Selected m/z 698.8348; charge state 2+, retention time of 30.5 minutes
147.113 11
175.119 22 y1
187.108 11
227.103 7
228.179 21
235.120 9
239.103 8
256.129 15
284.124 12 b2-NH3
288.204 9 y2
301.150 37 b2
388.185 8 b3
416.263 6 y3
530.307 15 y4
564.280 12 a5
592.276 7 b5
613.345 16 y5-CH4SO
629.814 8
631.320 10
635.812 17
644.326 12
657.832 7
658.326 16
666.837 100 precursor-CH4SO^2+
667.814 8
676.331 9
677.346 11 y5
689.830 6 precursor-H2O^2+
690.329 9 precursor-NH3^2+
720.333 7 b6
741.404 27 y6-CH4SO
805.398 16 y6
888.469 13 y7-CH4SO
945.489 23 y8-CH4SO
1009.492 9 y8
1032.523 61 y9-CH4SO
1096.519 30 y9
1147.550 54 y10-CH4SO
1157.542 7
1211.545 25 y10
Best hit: [Carbamidomethyl]-KDSGFQM[Oxidation]NQLR
Match confidence: low
Could also be: K[Carbamidomethyl]DSGFQM[Oxidation]NQLR (very low)
Same sequence; the site is what is uncertain.
Protein: Serotransferrin (TF, P02787)
Protein positions: 122-132
Species: Homo sapiens

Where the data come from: The sample derives from Homo sapiens. The proteins were cleaved with trypsin. The spectra were recorded with HCD fragmentation.